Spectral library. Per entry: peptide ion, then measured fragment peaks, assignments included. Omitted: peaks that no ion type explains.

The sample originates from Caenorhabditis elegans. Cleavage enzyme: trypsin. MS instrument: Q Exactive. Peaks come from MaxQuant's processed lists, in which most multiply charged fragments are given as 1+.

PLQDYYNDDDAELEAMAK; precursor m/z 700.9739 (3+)
147.112 39 y1
200.138 11 y2-H2O
218.150 33 y2
339.203 42 b3
349.190 24 y3
420.227 39 y4
454.225 74 b4
549.270 37 y5
589.298 25 a5
617.292 23 b5
662.351 100 y6
780.351 20 b6
791.394 33 y7
862.435 15 y8
977.460 41 y9
Est. probability: 99%

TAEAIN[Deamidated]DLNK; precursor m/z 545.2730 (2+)
145.097 100 a2
147.113 13 y1
155.081 10 b2-H2O
173.092 70 b2
201.087 18 internal AE
261.157 12 y2
302.133 12 b3
373.174 4 b4
374.239 10 y3
489.265 5 y4
604.295 69 y5
717.376 25 y6
788.418 31 y7
917.460 19 y8
Est. probability: 99%

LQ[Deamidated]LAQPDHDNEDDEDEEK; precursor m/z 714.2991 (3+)
147.112 8 y1
157.133 3 internal LA-CO
185.129 7 internal LA
200.102 4 internal AQ
215.139 50 a2
225.122 3 b2-H2O
243.134 41 b2
258.144 3 y2-H2O
276.154 8 y2
313.185 4 internal LAQ
314.169 2 internal Q[Deamidated]LA
356.218 4 b3
427.251 2 b4
465.171 2 internal PDHD
649.266 3 y5
764.290 2 y6
848.810 6 y14-H2O++
879.317 2 y7
1014.403 4 y17++
1237.444 3 y10
1374.484 9 y11
1568.559 9 y13-H2O
1586.569 100 y13
1697.594 35 y14-NH3
1785.663 11 y15
1898.747 41 y16
Est. probability: 98%